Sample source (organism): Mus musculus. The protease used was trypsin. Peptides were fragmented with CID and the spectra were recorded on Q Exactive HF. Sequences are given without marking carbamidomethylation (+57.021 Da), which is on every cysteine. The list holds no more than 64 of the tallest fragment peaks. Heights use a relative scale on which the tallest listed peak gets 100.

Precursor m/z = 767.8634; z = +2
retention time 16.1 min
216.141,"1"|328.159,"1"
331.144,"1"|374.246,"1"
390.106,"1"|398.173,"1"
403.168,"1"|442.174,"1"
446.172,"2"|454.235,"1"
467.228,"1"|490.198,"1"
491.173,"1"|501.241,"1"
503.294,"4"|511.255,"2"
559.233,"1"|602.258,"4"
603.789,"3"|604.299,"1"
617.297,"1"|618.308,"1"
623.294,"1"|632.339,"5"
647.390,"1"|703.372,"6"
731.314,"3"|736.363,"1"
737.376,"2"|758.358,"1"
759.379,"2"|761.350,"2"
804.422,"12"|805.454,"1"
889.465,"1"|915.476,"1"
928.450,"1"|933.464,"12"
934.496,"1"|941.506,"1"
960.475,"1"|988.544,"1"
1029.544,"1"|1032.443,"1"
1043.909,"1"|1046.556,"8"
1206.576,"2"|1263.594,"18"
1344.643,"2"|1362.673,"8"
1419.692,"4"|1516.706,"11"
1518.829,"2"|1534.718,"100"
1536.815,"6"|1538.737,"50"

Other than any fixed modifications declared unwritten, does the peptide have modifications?
No, there is none to report.

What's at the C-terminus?
That is arginine (R).

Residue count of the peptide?
14 residues long.

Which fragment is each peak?
374.246: y3 +AKR | 503.294: y4 +E | 632.339: y5 +E | 703.372: y6 +A | 804.422: y7 +T | 933.464: y8 +E | 467.228: y8++ | 1046.556: y9 +L | 1206.576: y10 +C | 603.789: y10++ | 1263.594: y11 +G | 1362.673: y12 +V | 1419.692: y13 +G | 602.258: b6 | 731.314: b7 +E | 1032.443: b10 +TAE | 623.294: y11-H2O++ | 1344.643: y12-H2O | 1534.718: precursor | 331.144: GCL internal | 403.168: CLE internal

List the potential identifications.
DGVGCLETAEEAKR
Probability: 99%